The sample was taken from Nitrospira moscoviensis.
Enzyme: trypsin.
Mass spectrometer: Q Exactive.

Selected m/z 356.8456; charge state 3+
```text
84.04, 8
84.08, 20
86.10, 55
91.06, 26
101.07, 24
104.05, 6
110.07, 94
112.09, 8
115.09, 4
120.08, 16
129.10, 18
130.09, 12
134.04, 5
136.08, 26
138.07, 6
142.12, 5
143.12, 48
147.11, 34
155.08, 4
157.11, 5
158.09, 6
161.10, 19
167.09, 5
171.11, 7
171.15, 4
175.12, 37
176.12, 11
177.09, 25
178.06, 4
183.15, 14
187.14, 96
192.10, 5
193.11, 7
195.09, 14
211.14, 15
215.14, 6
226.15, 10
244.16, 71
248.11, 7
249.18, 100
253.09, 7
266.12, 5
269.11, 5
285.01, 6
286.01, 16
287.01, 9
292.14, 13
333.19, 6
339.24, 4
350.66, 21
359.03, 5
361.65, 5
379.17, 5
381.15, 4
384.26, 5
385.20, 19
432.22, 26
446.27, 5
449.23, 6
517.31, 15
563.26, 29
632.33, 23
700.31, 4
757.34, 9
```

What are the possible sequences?
#1 TLPGHMGAER	0.99

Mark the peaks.
imm. E-H2O (84.04) | imm. L/I (86.10) | imm. M (104.05) | imm. H (110.07) | imm. R-NH3 (112.09) | y1-H2O (157.11) | y1-NH3 (158.09) | y1 (175.12) | a2 (187.14) | b2 (215.14) | int. PGH (292.14) | y6^2+ (350.66) | y7^2+ (379.17) | y4 (432.22) | y5 (563.26) | y6 (700.31) | y7 (757.34)
Probable co-eluting peptide: AVGAHDALSAR, 3+, precursor 356.52. Ions: b2 (171.11) | y3 (333.19) | y4 (446.27) | y5 (517.31) | y6 (632.33)